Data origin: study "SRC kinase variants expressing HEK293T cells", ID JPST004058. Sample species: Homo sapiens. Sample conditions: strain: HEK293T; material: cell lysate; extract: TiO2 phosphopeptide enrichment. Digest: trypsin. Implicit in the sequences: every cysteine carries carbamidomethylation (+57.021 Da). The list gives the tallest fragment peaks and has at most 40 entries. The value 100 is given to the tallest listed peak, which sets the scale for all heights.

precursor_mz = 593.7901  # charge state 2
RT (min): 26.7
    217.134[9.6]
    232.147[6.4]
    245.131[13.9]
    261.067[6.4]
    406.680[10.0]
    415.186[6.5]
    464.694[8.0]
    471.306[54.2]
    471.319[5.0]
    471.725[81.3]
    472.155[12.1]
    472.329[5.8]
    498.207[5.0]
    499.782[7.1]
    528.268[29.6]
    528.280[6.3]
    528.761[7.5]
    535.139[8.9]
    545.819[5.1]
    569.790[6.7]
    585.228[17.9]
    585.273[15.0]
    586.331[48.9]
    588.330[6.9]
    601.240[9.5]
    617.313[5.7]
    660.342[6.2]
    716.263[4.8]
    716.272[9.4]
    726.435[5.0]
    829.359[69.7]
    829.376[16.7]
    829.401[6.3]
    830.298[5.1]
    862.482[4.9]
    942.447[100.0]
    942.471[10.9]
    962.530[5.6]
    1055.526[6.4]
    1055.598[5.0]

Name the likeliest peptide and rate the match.
MLIY(ph)DPAKR
Reliability: 0.99

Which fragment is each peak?
mz,ion
217.134,a2
245.131,b2
415.186,y6++
471.306,y4
471.725,y7++
528.268,y8++
585.228,int. LIY(ph)D
585.273,precursor-NH3++
586.331,y5
601.240,b4
716.272,b5
829.359,y6
942.447,y7
1055.526,y8

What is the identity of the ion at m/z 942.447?
The peak at m/z 942.447 comes from y7, that is, the last 7 residues (IYDPAKR), charge 1+.

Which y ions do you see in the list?
y4, y5, y6, y7 and y8.

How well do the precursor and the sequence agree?
Against the calculated m/z of 593.7881, the error is +3.3 ppm.